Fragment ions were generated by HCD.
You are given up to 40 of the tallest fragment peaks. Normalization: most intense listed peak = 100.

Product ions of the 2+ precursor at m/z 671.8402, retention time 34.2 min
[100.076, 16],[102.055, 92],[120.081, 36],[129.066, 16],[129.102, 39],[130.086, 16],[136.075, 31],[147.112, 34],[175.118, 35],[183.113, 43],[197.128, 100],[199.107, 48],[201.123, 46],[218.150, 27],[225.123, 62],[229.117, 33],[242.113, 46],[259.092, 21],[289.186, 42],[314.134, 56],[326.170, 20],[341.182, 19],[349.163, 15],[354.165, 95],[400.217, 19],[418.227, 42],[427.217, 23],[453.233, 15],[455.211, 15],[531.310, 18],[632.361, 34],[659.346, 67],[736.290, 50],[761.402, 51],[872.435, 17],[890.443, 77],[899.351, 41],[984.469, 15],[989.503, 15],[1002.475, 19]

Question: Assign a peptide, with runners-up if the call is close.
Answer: [-17.0265]-QIEVEETIEAAK
Estimated confidence: secure
Other possibilities: none found

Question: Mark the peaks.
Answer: y_1 at 147.112 | y_2 at 218.150 | y_3 at 289.186 | y_4 at 418.227 | y_5 at 531.310 | y_6 at 632.361 | y_7 at 761.402 | y_8 at 890.443 | y_9 at 989.503 | b_2 at 225.123 | b_3 at 354.165 | b_4 at 453.233 | y_1-H2O at 129.102 | y_1-NH3 at 130.086 | y_2-NH3 at 201.123 | y_4-H2O at 400.217 | y_8-H2O at 872.435 | a_2 at 197.128 | a_3 at 326.170 | internal-EV at 229.117 | internal-EE at 259.092 | imm(E) at 102.055